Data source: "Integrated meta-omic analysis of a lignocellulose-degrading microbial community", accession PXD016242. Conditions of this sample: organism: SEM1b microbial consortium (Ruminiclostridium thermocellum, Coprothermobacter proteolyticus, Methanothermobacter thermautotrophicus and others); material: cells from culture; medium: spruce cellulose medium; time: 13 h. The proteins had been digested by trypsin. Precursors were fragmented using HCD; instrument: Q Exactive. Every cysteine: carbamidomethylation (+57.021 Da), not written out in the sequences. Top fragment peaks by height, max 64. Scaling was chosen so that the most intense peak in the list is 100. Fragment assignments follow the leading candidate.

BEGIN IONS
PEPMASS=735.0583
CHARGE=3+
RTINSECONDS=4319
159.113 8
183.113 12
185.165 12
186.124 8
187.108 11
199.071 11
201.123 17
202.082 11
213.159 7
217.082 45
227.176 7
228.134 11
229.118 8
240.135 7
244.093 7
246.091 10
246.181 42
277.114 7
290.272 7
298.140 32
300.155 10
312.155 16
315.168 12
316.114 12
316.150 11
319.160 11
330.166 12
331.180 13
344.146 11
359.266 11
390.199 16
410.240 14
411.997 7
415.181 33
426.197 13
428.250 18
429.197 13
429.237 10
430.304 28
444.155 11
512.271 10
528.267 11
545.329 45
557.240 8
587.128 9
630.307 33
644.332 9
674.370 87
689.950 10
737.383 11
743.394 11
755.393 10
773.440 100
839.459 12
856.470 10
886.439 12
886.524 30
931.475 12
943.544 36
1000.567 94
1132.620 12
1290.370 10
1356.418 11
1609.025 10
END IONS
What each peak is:
a2 159.113
int SL-H2O 183.113
int LV-CO 185.165
b2 187.108
int SE-H2O 199.071
int SL 201.123
int NS 202.082
int LV 213.159
int SE 217.082
int LL 227.176
int IN 228.134
int VE 229.118
int MGG 246.091
y2 246.181
b3-H2O 298.140
int DAI 300.155
int SEI-H2O 312.155
int INS 315.168
int EDA 316.114
b3 316.150
int SEI 330.166
int VED 344.146
y3 359.266
int VEDA 415.181
int INSL 428.250
int EDAI 429.197
b4 429.237
y4 430.304
y5 545.329
b6 630.307
y6 674.370
b7 743.394
y7 773.440
b8 856.470
y8 886.524
y9 943.544
y10 1000.567
What it could be:
- VSEINSLLSEMGGLVEDAIVK: firm
Mods: none
Chemical formula: C95H163N23O34S
Calculated mass: 2202.1454 Da
Share of listed intensity explained: 76%
Bond coverage: 15 of 20
Source protein: Phosphate-specific transport system accessory protein PhoU (phoU, B5Y9L6)
Residues: 6-26
Species: Coprothermobacter proteolyticus
Observed mass: 2202.153 Da